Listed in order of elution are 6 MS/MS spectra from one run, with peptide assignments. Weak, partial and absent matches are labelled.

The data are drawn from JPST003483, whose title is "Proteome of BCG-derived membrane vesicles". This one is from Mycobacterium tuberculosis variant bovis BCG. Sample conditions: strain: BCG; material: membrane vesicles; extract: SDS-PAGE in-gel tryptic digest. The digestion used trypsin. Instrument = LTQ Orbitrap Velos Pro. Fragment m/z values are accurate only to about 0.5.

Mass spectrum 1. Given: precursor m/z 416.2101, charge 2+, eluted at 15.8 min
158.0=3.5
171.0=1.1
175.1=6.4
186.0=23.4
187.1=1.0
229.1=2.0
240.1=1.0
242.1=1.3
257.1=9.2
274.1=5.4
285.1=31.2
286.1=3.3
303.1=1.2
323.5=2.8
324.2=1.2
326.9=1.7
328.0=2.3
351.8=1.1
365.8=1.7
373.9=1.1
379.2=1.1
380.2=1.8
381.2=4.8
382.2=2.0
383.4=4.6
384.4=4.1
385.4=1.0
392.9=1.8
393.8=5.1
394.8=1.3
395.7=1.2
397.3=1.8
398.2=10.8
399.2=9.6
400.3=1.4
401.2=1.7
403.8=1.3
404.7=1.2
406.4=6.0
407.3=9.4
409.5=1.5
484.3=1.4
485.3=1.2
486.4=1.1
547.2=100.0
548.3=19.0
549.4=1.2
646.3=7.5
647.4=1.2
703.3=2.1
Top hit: [Carbamidomethyl]-AGVPM[Oxidation]QR
Assignment confidence: probable
Precursor mass error: -1.5 ppm | Intensity explained: 70% | Bond coverage: 5 of 6 | Stretches of unproven order: M5-Q6
Interpreted peaks:
158.0=3.5 none
171.0=1.1 none
175.1=6.4 y1
186.0=23.4 b2
187.1=1.0 none
229.1=2.0 none
240.1=1.0 none
242.1=1.3 none
257.1=9.2 a3
274.1=5.4 y4²⁺
285.1=31.2 b3
286.1=3.3 none
303.1=1.2 none
323.5=2.8 none
324.2=1.2 none
326.9=1.7 none
328.0=2.3 none
351.8=1.1 none
365.8=1.7 none
373.9=1.1 none
379.2=1.1 none
380.2=1.8 none
381.2=4.8 none
382.2=2.0 b4
383.4=4.6 none
384.4=4.1 none
385.4=1.0 none
392.9=1.8 none
393.8=5.1 none
394.8=1.3 none
395.7=1.2 none
397.3=1.8 none
398.2=10.8 none
399.2=9.6 none
400.3=1.4 none
401.2=1.7 none
403.8=1.3 none
404.7=1.2 none
406.4=6.0 none
407.3=9.4 p-H2O²⁺
409.5=1.5 none
484.3=1.4 none
485.3=1.2 none
486.4=1.1 none
547.2=100.0 y4
548.3=19.0 y4 iso1
549.4=1.2 none
646.3=7.5 y5
647.4=1.2 y5 iso1
703.3=2.1 y6

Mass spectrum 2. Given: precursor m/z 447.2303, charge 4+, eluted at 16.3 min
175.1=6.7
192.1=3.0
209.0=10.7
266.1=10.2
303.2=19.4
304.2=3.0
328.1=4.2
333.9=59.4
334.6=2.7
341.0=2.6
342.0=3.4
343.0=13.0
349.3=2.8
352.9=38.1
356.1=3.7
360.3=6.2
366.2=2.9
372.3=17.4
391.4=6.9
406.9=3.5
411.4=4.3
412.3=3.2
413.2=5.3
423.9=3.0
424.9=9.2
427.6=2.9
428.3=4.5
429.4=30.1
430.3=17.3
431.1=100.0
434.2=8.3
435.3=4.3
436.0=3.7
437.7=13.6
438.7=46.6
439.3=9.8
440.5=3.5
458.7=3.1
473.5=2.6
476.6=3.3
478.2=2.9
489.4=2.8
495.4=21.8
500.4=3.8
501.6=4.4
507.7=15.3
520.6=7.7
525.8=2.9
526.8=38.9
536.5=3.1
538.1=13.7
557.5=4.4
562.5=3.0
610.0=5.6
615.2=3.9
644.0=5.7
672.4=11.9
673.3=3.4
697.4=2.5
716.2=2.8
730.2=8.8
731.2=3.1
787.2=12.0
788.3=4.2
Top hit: [Carbamidomethyl]-AHFSGDDSKRPLDKR
Assignment confidence: unlikely
Other contenders: AHFSGDDSK[Carbamidomethyl]RPLDKR, unlikely; AHFSGDD[Carbamidomethyl]SKRPLDKR, unlikely; AHFSGDDSKRPLDK[Carbamidomethyl]R, unlikely
The peaks do not settle the modification site.
Interpreted peaks, assuming the first:
175.1=6.7 y1
192.1=3.0 none
209.0=10.7 none
266.1=10.2 b2
303.2=19.4 y2
304.2=3.0 none
328.1=4.2 none
333.9=59.4 y8³⁺
334.6=2.7 none
341.0=2.6 none
342.0=3.4 none
343.0=13.0 none
349.3=2.8 none
352.9=38.1 none
356.1=3.7 none
360.3=6.2 none
366.2=2.9 none
372.3=17.4 y9³⁺
391.4=6.9 none
406.9=3.5 none
411.4=4.3 none
412.3=3.2 none
413.2=5.3 b3
423.9=3.0 none
424.9=9.2 none
427.6=2.9 none
428.3=4.5 none
429.4=30.1 none
430.3=17.3 none
431.1=100.0 none
434.2=8.3 none
435.3=4.3 none
436.0=3.7 none
437.7=13.6 b8²⁺
438.7=46.6 none
439.3=9.8 none
440.5=3.5 none
458.7=3.1 none
473.5=2.6 none
476.6=3.3 none
478.2=2.9 none
489.4=2.8 none
495.4=21.8 b13³⁺
500.4=3.8 none
501.6=4.4 none
507.7=15.3 y13³⁺
520.6=7.7 none
525.8=2.9 none
526.8=38.9 none
536.5=3.1 none
538.1=13.7 b14³⁺
557.5=4.4 none
562.5=3.0 none
610.0=5.6 none
615.2=3.9 none
644.0=5.7 y11²⁺
672.4=11.9 b6
673.3=3.4 b6 iso1
697.4=2.5 none
716.2=2.8 none
730.2=8.8 none
731.2=3.1 none
787.2=12.0 b7
788.3=4.2 b7 iso1

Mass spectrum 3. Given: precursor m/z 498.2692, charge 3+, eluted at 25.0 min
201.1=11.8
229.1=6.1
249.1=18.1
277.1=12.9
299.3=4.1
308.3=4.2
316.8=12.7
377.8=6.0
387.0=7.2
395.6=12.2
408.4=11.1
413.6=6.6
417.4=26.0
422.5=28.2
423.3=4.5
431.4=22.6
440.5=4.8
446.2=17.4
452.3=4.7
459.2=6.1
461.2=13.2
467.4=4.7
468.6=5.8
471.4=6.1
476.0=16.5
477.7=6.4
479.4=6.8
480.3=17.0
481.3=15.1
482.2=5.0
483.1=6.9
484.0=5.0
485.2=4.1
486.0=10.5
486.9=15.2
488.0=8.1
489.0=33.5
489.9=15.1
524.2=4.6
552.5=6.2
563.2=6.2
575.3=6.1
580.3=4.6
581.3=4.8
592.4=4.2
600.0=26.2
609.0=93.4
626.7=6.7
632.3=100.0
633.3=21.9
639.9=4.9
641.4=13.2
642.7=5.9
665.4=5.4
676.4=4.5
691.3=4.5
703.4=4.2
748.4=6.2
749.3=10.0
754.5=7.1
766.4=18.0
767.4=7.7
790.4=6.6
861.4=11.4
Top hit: YIIK[Carbamidomethyl]NTAWQNGK
Assignment confidence: likely
Interpreted peaks:
201.1=11.8 none
229.1=6.1 none
249.1=18.1 a2
277.1=12.9 b2
299.3=4.1 none
308.3=4.2 none
316.8=12.7 y5²⁺
377.8=6.0 none
387.0=7.2 none
395.6=12.2 b6²⁺
408.4=11.1 none
413.6=6.6 none
417.4=26.0 none
422.5=28.2 b7-H2O²⁺
423.3=4.5 none
431.4=22.6 b7²⁺
440.5=4.8 none
446.2=17.4 y4
452.3=4.7 none
459.2=6.1 none
461.2=13.2 none
467.4=4.7 none
468.6=5.8 none
471.4=6.1 none
476.0=16.5 none
477.7=6.4 none
479.4=6.8 none
480.3=17.0 none
481.3=15.1 none
482.2=5.0 none
483.1=6.9 none
484.0=5.0 none
485.2=4.1 none
486.0=10.5 none
486.9=15.2 none
488.0=8.1 none
489.0=33.5 none
489.9=15.1 none
524.2=4.6 none
552.5=6.2 y9²⁺
563.2=6.2 none
575.3=6.1 b4
580.3=4.6 none
581.3=4.8 none
592.4=4.2 none
600.0=26.2 y10-H2O²⁺
609.0=93.4 y10²⁺
626.7=6.7 none
632.3=100.0 y5
633.3=21.9 y5 iso1
639.9=4.9 none
641.4=13.2 none
642.7=5.9 none
665.4=5.4 none
676.4=4.5 none
691.3=4.5 none
703.4=4.2 y6
748.4=6.2 none
749.3=10.0 none
754.5=7.1 none
766.4=18.0 none
767.4=7.7 none
790.4=6.6 b6
861.4=11.4 b7

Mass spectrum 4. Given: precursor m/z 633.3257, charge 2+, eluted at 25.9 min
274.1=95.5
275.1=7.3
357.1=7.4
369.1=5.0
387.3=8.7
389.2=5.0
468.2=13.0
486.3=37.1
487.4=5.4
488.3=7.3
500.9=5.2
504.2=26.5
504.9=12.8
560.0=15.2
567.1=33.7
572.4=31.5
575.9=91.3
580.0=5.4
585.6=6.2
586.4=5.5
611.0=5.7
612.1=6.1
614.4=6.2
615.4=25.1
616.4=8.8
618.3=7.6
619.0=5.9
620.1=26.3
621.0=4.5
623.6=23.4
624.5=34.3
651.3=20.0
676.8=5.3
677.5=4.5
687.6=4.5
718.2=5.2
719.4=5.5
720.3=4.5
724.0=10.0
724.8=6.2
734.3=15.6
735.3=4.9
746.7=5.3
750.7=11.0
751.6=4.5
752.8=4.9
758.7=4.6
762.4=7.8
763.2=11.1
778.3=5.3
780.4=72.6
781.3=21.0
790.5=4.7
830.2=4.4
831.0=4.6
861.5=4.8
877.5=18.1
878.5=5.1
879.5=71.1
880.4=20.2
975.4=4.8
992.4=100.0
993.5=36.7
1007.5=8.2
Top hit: no peptide assigned

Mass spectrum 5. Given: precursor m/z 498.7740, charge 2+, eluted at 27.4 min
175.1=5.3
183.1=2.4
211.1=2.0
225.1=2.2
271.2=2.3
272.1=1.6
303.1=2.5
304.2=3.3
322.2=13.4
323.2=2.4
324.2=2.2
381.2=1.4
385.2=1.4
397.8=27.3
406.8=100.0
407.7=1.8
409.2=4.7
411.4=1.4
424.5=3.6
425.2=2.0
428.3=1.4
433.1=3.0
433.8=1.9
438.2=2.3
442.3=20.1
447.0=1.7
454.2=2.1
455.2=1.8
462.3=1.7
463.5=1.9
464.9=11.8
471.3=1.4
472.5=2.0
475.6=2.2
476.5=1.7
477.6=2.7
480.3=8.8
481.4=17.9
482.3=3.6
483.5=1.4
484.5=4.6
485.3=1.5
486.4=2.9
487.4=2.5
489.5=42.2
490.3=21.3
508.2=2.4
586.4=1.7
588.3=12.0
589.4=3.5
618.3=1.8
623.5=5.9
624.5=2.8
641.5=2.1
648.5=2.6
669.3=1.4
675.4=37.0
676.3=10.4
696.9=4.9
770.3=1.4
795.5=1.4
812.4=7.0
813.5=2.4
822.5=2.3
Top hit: IAHSVWQR
Assignment confidence: confident
Precursor mass error: +3.4 ppm | Intensity explained: 65% | Bond coverage: 7 of 7 | Stretches of unproven order: none
Interpreted peaks:
175.1=5.3 y1
183.1=2.4 none
211.1=2.0 none
225.1=2.2 none
271.2=2.3 none
272.1=1.6 none
303.1=2.5 y2
304.2=3.3 b3-H2O
322.2=13.4 b3
323.2=2.4 none
324.2=2.2 none
381.2=1.4 none
385.2=1.4 none
397.8=27.3 y6-H2O²⁺
406.8=100.0 y6²⁺
407.7=1.8 none
409.2=4.7 b4
411.4=1.4 none
424.5=3.6 none
425.2=2.0 none
428.3=1.4 none
433.1=3.0 none
433.8=1.9 none
438.2=2.3 none
442.3=20.1 y7²⁺
447.0=1.7 none
454.2=2.1 none
455.2=1.8 none
462.3=1.7 none
463.5=1.9 none
464.9=11.8 none
471.3=1.4 none
472.5=2.0 none
475.6=2.2 none
476.5=1.7 none
477.6=2.7 none
480.3=8.8 a5
481.4=17.9 none
482.3=3.6 none
483.5=1.4 none
484.5=4.6 none
485.3=1.5 none
486.4=2.9 none
487.4=2.5 none
489.5=42.2 p-H2O²⁺
490.3=21.3 none
508.2=2.4 b5
586.4=1.7 none
588.3=12.0 y4
589.4=3.5 y4 iso1
618.3=1.8 none
623.5=5.9 none
624.5=2.8 none
641.5=2.1 none
648.5=2.6 none
669.3=1.4 none
675.4=37.0 y5
676.3=10.4 none
696.9=4.9 none
770.3=1.4 none
795.5=1.4 none
812.4=7.0 y6
813.5=2.4 y6 iso1
822.5=2.3 b7

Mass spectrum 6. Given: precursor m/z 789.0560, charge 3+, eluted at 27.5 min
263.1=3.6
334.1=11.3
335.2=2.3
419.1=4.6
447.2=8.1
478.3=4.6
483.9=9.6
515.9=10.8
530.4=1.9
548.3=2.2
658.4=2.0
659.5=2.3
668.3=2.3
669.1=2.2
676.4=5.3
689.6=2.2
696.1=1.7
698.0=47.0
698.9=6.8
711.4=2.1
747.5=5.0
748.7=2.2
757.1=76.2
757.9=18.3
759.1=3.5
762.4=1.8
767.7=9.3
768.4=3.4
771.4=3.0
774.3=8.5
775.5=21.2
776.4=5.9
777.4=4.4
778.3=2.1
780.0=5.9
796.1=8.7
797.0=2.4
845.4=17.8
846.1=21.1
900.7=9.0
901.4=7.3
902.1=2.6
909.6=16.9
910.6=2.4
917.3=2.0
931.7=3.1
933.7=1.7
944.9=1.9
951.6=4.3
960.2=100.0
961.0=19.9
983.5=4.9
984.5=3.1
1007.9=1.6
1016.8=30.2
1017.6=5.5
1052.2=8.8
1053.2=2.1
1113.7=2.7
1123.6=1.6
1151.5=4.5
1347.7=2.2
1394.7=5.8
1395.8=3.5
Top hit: M[Oxidation]DAITQVPVPANEPVH[Carbamidomethyl]DYAPK
Assignment confidence: possible
Other contenders: M[Oxidation]DAITQVPVPANEPVHD[Carbamidomethyl]YAPK, unlikely
The peaks do not settle the modification site.
Interpreted peaks, assuming the first:
263.1=3.6 b2
334.1=11.3 b3
335.2=2.3 none
419.1=4.6 none
447.2=8.1 b4
478.3=4.6 y4
483.9=9.6 none
515.9=10.8 none
530.4=1.9 none
548.3=2.2 b5
658.4=2.0 b6-H2O
659.5=2.3 none
668.3=2.3 none
669.1=2.2 none
676.4=5.3 b6
689.6=2.2 none
696.1=1.7 none
698.0=47.0 y12²⁺
698.9=6.8 none
711.4=2.1 none
747.5=5.0 none
748.7=2.2 none
757.1=76.2 none
757.9=18.3 none
759.1=3.5 none
762.4=1.8 none
767.7=9.3 none
768.4=3.4 none
771.4=3.0 none
774.3=8.5 none
775.5=21.2 b7
776.4=5.9 b7 iso1
777.4=4.4 none
778.3=2.1 none
780.0=5.9 none
796.1=8.7 y14²⁺
797.0=2.4 none
845.4=17.8 y15²⁺
846.1=21.1 none
900.7=9.0 y16-H2O²⁺
901.4=7.3 none
902.1=2.6 none
909.6=16.9 y16²⁺
910.6=2.4 none
917.3=2.0 none
931.7=3.1 none
933.7=1.7 none
944.9=1.9 none
951.6=4.3 none
960.2=100.0 y17²⁺
961.0=19.9 none
983.5=4.9 y8
984.5=3.1 y8 iso1
1007.9=1.6 none
1016.8=30.2 y18²⁺
1017.6=5.5 none
1052.2=8.8 y19²⁺
1053.2=2.1 none
1113.7=2.7 none
1123.6=1.6 none
1151.5=4.5 none
1347.7=2.2 none
1394.7=5.8 y12
1395.8=3.5 y12 iso1